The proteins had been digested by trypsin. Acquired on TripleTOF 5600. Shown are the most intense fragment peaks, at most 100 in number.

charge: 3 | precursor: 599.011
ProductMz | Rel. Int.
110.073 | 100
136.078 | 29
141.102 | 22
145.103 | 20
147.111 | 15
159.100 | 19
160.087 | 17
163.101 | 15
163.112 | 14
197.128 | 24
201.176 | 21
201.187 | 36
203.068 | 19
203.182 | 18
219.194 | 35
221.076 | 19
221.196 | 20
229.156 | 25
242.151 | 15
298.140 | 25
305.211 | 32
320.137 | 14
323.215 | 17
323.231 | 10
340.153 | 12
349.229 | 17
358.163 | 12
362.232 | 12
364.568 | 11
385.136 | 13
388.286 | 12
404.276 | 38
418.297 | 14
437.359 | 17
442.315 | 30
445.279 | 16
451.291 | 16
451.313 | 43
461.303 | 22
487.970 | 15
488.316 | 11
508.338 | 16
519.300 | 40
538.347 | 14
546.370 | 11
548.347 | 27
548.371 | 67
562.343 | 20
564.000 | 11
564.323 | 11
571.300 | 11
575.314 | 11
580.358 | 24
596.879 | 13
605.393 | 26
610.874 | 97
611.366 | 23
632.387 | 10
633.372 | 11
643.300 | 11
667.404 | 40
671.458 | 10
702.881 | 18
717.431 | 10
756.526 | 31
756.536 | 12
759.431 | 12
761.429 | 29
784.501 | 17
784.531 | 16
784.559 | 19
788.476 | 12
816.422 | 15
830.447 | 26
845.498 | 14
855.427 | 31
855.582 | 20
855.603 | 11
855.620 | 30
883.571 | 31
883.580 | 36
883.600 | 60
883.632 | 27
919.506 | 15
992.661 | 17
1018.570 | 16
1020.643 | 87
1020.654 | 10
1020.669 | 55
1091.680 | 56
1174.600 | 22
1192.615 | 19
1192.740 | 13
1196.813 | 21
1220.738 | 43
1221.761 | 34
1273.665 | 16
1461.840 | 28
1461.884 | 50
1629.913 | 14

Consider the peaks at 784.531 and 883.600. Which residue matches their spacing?
Measured gap 99.069 versus residue mass 99.068: a match to valine (V).

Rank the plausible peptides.
1) [+304.2054]-RPLIVHAEIQLDS (prob. 0.99)

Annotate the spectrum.
110.07 → H immonium
203.07 → y2-H2O+
221.08 → y2+
305.21 → tag ion
610.87 → b8++
671.46 → b3+
756.54 → a4+
784.53 → b4+
845.50 → b12++
855.60 → a5+
883.60 → b5+
992.66 → a6+
1020.67 → b6+
1192.74 → a8+
1220.74 → b8+
1461.88 → b10+

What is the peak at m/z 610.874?
m/z 610.874 is labelled b8++, which refers to the first 8 residues (RPLIVHAE), charge 2+.